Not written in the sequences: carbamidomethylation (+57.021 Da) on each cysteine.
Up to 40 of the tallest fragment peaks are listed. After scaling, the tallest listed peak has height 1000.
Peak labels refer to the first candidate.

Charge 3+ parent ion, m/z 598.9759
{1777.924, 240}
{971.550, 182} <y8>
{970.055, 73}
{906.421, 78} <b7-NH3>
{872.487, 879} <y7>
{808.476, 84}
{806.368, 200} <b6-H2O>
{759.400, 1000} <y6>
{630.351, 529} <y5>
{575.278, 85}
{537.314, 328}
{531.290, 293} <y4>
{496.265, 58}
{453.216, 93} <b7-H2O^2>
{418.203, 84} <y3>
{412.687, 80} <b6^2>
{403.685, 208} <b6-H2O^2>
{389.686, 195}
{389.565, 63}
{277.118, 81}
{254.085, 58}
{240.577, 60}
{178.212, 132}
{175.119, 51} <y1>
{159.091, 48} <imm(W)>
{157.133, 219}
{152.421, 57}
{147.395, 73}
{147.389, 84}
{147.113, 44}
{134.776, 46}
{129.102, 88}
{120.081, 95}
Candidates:
  ENKWEHVIEVINER: 99%
PTMs: none | Formula: C79H123N23O25 | Calculated mass: 1793.9060 Da | Error: -0.1 ppm | Intensity explained: 63% | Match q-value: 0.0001 | Residues whose order the peaks leave open: E1-H6, N12-E13

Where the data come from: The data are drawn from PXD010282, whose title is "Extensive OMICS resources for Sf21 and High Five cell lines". Species listed for the study: Spodoptera frugiperda and Trichoplusia ni. Recorded for this sample: strain: High Five; material: cells; extract: tryptic peptides, high pH reversed-phase prefractionated; method: MaxQuant Andromeda peak list, HCD FTMS. The peptides come from proteins digested with trypsin. Fragment peaks have been charge-reduced to 1+ wherever their charge could be determined.